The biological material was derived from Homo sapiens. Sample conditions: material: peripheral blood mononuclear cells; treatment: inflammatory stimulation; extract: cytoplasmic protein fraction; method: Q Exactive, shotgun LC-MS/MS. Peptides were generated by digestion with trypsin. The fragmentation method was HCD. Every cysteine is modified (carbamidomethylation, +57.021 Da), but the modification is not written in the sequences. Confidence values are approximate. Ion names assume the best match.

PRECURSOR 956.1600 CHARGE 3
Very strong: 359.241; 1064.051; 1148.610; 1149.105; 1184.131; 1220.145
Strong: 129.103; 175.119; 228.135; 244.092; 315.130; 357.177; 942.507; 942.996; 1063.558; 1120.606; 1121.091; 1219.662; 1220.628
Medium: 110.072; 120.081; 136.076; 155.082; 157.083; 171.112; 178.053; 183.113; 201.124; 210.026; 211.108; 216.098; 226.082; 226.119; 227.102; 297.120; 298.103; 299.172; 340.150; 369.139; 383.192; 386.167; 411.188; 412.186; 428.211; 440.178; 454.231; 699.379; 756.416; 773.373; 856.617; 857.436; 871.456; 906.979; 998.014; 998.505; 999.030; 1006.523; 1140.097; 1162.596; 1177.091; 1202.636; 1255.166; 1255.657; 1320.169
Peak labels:
175.119,y1+
359.241,y3+
699.379,y6+
857.436,y8+
756.416,y14++
871.456,y16++
906.979,y17++
942.507,y18++
1006.523,y19++
1064.051,y20++
1120.606,y21++
1149.105,y22++
1220.145,y24++
1255.657,y25++
1320.169,y26++
228.135,b2+
357.177,b3+
428.211,b4+
998.014,y19-NH3++
1140.097,y22-H2O++
211.108,b2-NH3+
340.150,b3-NH3+
411.188,b4-NH3+
171.112,internal GL
216.098,internal NE-CO
226.082,internal NE-H2O
226.119,internal PQ
244.092,internal NE
297.120,internal NEA-H2O
299.172,internal VQA
315.130,internal NEA
386.167,internal NEAA
454.231,internal PQDL
Putative IDs: {"LNEAAAGLN(deam)QAATELVQASRGTPQDLAR": 0.80, "LNEAAAGLNQ(deam)AATELVQASRGTPQDLAR": 0.10, "LNEAAAGLNQAATELVQASRGTPQDLAR with an M+1 precursor": 0.05}
Species: Homo sapiens